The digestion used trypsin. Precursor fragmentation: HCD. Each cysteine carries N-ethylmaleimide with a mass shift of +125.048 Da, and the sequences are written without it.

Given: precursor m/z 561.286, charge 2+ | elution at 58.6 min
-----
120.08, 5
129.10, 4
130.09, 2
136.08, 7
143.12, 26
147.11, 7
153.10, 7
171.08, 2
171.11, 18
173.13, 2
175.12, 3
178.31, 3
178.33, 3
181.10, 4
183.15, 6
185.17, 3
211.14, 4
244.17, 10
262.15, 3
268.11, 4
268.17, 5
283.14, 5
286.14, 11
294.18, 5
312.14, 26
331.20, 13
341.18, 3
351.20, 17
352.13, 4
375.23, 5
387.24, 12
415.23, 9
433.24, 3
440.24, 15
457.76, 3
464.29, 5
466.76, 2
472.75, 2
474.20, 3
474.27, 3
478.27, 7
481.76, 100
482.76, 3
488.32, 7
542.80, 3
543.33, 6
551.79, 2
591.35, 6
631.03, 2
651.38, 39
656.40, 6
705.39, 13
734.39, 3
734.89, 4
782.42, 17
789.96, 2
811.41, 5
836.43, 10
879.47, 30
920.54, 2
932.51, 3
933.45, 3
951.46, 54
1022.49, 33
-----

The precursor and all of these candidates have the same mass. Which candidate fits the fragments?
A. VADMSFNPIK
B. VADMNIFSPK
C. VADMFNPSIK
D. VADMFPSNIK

B, VADMNIFSPK. Matches (b and y ions) = 7 for A, 11 for B, 7 for C and 7 for D.

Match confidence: high
Fragment ions:
y8: 951.46
y9: 1022.49
a2: 143.12
b2: 171.11
y6: 705.39
y3: 331.20
b3: 286.14
y2: 244.17
y7: 836.43
b2-H2O: 153.10
y4: 478.27
y1: 147.11
y5: 591.35
F immonium: 120.08
y1-H2O: 129.10
y8-H2O: 933.45
internal DMNI: 474.20
y1-NH3: 130.09